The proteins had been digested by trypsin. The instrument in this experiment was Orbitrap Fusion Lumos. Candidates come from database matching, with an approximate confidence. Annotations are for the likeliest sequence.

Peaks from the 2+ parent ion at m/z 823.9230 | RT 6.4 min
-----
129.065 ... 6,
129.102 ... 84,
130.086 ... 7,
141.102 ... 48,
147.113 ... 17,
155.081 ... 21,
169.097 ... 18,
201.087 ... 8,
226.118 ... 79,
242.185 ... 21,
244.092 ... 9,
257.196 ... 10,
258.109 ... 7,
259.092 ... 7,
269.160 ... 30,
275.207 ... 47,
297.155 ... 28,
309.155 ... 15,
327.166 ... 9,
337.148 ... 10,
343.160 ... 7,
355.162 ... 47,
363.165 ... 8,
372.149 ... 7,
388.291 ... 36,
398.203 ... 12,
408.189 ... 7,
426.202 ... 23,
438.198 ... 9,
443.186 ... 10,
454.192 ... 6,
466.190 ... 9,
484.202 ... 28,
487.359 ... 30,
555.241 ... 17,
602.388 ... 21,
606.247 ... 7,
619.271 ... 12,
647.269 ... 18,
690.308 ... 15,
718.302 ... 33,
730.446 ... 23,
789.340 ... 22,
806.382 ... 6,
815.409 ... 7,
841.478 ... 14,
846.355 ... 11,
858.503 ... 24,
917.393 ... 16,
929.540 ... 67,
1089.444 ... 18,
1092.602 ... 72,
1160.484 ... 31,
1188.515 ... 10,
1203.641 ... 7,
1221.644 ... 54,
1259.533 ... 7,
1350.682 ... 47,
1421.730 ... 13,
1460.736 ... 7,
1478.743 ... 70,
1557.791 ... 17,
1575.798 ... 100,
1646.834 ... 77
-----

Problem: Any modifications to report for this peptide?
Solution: Nope.

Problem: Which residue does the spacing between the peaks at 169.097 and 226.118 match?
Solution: That is a gap of 57.021, so it matches glycine (G) (residue mass 57.021).

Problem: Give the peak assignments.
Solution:
- 147.11: y1 +K
- 275.21: y2 +K
- 388.29: y3 +L
- 487.36: y4 +V
- 602.39: y5 +D
- 730.45: y6 +Q
- 858.50: y7 +Q
- 929.54: y8 +A
- 1092.60: y9 +Y
- 1221.64: y10 +E
- 1350.68: y11 +E
- 1421.73: y12 +A
- 1478.74: y13 +G
- 1575.80: y14 +P
- 169.10: b2 +AP
- 226.12: b3 +G
- 297.16: b4 +A
- 426.20: b5 +E
- 555.24: b6 +E
- 718.30: b7 +Y
- 789.34: b8 +A
- 917.39: b9 +Q
- 1160.48: b11 +QD
- 129.10: y1-H2O
- 130.09: y1-NH3
- 257.20: y2-H2O
- 841.48: y7-NH3
- 1203.64: y10-H2O
- 1460.74: y13-H2O
- 1557.79: y14-H2O
- 408.19: b5-H2O
- 141.10: a2
- 269.16: a4
- 398.20: a5
- 690.31: a7
- 815.41: prec-NH3++
- 1646.83: prec
- 129.07: int. GA
- 155.08: int. PG
- 201.09: int. AE
- 242.19: int. LK
- 244.09: int. QD
- 258.11: int. GAE
- 259.09: int. EE
- 343.16: int. QDV
- 355.16: int. PGAE
- 363.17: int. YAQ
- 372.15: int. QQD
- 443.19: int. AQQD
- 484.20: int. PGAEE
- 647.27: int. PGAEEY

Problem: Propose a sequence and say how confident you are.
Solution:
- APGAEEYAQQDVLKK (very strong, 99%)

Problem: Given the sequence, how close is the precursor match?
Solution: Computed m/z 823.9229, giving +0.2 ppm error.